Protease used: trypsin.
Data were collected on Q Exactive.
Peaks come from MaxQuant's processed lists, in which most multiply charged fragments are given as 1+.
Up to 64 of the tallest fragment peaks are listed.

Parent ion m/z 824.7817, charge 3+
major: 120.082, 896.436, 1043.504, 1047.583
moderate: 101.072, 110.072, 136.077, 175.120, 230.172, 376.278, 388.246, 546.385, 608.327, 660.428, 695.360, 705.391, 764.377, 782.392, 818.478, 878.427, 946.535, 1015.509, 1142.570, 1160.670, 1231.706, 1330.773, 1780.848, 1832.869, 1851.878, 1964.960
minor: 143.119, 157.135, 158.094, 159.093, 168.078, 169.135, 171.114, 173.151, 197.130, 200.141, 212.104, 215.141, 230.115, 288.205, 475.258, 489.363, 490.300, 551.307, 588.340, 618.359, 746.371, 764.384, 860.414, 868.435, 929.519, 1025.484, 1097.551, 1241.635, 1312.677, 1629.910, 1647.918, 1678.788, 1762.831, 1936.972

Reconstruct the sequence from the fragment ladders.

Converting the precursor at m/z 824.7817 (3+) to neutral mass gives 2471.323 Da.

Take water plus a proton (19.018) as the start and read the y series from the C-terminus:
y1 175.120: +156.102 = R
y2 288.205: +113.085 = L/I
y4 490.300: +202.095 = a gap that fits A + M, or T + T (order open)
y5 618.359: +128.059 = Q
y6 705.391: +87.032 = S
y7 818.478: +113.087 = L/I
y8 946.535: +128.057 = Q
y9 1047.583: +101.048 = T
y10 1160.670: +113.087 = L/I
y11 1231.706: +71.036 = A
y12 1330.773: +99.067 = V
Whole peptide (MH+) minus the last y ion: 1141.56 = unidentified residues

b ladder from the N-terminus, baseline proton = 1.007:
b? 551.307: +550.300 = unidentified residues
b? 608.327: +57.020 = G
b? 695.360: +87.033 = S
b? 782.392: +87.032 = S
b? 896.436: +114.044 = N
b? 1043.504: +147.068 = F
b? 1142.570: +99.066 = V
b? 1241.635: +99.065 = V
b? 1312.677: +71.042 = A

Combined: {550.300}GSSNFVVALTQLSQ{202.095}LR. These steps give only the mass of each gap. L is written for L/I.

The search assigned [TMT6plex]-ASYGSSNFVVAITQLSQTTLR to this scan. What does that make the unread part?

Gap 550.300 -> [TMT6plex]-ASY (550.295)
Gap 202.095 -> TT (202.095)
The whole peptide comes to 2471.322 Da, against 2471.323 measured.

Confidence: confident, 99%
Fragment annotation: 101.07 = Q immonium, 120.08 = F immonium, 136.08 = Y immonium, 143.12 = internal VA-CO, 158.09 = y1-NH3, 171.11 = internal VA, 175.12 = y1, 197.13 = internal IT-H2O, 212.10 = internal TQ-H2O, 215.14 = internal IT, 230.12 = internal TQ, 230.17 = whole tag, 288.21 = y2, 490.30 = y4, 551.31 = b3, 608.33 = b4, 618.36 = y5, 695.36 = b5, 705.39 = y6, 764.38 = b6-H2O, 782.39 = b6, 818.48 = y7, 868.44 = a7, 878.43 = b7-H2O, 896.44 = b7, 946.54 = y8, 1015.51 = a8, 1043.50 = b8, 1047.58 = y9, 1142.57 = b9, 1160.67 = y10, 1231.71 = y11, 1241.64 = b10, 1312.68 = b11, 1330.77 = y12